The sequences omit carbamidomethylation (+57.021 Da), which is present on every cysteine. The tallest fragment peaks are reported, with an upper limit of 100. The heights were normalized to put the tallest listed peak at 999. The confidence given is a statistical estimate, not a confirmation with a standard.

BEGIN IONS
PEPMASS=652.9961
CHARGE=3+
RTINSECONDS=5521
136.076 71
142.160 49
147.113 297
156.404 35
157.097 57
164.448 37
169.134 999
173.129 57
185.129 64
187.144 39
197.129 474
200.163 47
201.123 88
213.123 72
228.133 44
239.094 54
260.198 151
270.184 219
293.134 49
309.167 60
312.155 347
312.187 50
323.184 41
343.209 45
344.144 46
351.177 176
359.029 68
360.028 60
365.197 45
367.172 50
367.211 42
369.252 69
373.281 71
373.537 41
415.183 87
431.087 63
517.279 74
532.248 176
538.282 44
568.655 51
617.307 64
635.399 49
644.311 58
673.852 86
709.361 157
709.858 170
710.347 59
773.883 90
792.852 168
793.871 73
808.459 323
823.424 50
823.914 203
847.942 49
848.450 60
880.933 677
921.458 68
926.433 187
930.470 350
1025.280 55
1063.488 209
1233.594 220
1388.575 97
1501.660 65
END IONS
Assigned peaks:
147.113	y1 +K
260.198	y2 +I
373.281	y3 +I
187.144	y3++
926.433	y7
1063.488	y8 +H
532.248	y8++
1233.594	y10 +GL
617.307	y10++
673.852	y11++ +L
709.361	y12++ +A
773.883	y13++ +E
823.424	y14++ +V
880.933	y15++ +D
930.470	y16++ +V
197.129	b2 +PV
312.155	b3 +D
792.852	b14++
921.458	y16-H2O++
169.134	a2
185.129	internal AL
344.144	internal DVE
415.183	internal DVEA
136.076	immonium Y
709.858	y12++ 13C
First choice: PVDVEALGLHDYCDIIK
Probability correct: 99%
Modifications: only the fixed ones; Molecular formula: C87H137N21O28S; Theoretical neutral mass: 1955.9663 Da; Bond coverage: 12 of 16; Residues whose order the peaks leave open: G8-L9, D11-D14

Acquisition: The sample originates from Homo sapiens. The protease here was trypsin. Fragment ions were generated by HCD.